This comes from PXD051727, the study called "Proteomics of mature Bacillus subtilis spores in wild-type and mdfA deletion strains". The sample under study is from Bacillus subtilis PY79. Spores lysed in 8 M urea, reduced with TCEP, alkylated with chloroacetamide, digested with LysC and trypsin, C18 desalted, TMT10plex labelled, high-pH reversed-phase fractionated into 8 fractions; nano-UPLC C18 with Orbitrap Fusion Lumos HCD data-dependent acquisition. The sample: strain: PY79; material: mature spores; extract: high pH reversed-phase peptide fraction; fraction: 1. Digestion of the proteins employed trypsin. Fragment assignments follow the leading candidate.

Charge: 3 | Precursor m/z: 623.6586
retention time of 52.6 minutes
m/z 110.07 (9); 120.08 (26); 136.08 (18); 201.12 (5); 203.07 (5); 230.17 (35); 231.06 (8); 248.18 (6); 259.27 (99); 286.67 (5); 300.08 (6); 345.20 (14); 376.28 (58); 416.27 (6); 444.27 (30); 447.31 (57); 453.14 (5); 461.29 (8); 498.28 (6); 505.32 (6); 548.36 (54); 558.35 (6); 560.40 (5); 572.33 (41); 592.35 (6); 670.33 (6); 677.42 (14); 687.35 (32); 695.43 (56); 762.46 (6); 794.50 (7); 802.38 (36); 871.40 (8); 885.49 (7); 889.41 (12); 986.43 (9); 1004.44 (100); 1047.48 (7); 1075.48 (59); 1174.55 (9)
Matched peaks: 376.28 = y1, 447.31 = y2, 548.36 = y3, 695.43 = y4, 794.50 = y5, 345.20 = b1, 444.27 = b2, 572.33 = b3, 687.35 = b4, 802.38 = b5, 889.41 = b6, 1004.44 = b7, 1075.48 = b8, 1174.55 = b9, 677.42 = y4-H2O, 670.33 = b4-NH3, 871.40 = b6-H2O, 986.43 = b7-H2O, 416.27 = a2, 1047.48 = a8, 203.07 = DS internal, 231.06 = N[Deamidated]D internal, 120.08 = Imm-F, 230.17 = cleaved tag
Interpretation: [TMT6plex]-DVQN[Deamidated]DSDAVFTAK[TMT6plex] - 99%
Modifications: a TMT 6/10/11-plex tag on the N-terminus, deamidation on N4 and a TMT 6/10/11-plex tag on K13 | Chemical formula: C75[13C]8H131N17[15N]2O29 | Precursor mass error: -1.6 ppm | Cleavages seen: 12 of 12 | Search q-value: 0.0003 | Source protein: Sporulation protein YdcC (ydcC, P96619) | Location: 130-142 | Taxon: Bacillus subtilis | Observed mass: 1867.954 Da